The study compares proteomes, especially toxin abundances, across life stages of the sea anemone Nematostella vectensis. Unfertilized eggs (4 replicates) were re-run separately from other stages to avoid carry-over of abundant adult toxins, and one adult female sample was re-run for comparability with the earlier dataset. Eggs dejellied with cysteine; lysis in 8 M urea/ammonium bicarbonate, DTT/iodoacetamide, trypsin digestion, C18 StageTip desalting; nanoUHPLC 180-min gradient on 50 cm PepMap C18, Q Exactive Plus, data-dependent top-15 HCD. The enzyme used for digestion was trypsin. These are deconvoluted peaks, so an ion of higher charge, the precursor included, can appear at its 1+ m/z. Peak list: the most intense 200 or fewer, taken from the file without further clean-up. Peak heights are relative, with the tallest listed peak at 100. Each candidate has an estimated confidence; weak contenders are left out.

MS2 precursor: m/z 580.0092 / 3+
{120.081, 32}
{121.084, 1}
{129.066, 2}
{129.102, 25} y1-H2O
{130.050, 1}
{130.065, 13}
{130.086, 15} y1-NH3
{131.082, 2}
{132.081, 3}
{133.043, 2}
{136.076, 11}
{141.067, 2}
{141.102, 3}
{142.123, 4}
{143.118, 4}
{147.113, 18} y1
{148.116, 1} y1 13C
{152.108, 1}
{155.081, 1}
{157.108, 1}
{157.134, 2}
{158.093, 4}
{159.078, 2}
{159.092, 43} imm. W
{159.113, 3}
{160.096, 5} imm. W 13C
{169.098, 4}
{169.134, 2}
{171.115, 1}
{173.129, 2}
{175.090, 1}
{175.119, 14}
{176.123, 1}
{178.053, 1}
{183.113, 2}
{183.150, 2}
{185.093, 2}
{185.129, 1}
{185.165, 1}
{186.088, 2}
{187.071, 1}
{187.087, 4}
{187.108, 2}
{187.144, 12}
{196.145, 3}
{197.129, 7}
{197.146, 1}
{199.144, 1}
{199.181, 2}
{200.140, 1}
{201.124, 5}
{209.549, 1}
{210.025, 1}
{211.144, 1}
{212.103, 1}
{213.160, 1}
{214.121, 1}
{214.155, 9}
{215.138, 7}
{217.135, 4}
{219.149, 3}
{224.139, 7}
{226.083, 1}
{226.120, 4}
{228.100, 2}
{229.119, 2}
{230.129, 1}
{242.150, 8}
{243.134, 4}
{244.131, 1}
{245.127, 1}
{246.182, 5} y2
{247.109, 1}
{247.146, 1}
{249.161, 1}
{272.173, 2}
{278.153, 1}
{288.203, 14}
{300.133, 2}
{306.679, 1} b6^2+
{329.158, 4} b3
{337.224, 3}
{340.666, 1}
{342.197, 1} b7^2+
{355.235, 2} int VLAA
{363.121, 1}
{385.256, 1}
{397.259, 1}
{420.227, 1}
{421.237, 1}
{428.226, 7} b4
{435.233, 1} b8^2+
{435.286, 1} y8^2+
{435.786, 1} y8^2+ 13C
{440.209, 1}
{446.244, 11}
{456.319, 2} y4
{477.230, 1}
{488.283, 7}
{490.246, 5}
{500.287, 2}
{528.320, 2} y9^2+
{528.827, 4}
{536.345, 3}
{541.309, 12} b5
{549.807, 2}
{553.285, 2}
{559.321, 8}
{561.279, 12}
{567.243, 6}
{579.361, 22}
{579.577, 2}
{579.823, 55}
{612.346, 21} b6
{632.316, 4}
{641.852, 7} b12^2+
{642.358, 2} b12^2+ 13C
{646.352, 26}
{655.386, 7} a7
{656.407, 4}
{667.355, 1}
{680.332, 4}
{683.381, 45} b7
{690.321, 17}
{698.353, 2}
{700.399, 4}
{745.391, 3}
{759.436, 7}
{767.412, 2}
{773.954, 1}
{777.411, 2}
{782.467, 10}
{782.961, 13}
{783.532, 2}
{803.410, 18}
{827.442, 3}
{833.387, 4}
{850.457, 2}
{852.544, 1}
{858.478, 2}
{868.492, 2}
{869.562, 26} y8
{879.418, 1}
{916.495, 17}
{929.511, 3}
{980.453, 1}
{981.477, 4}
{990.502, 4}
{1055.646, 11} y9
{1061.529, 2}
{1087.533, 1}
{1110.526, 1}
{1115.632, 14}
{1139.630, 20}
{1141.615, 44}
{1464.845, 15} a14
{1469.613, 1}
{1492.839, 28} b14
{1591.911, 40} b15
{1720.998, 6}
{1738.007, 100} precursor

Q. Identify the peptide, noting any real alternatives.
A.
1. RGDVLAAWSGIRPLVK - 0.99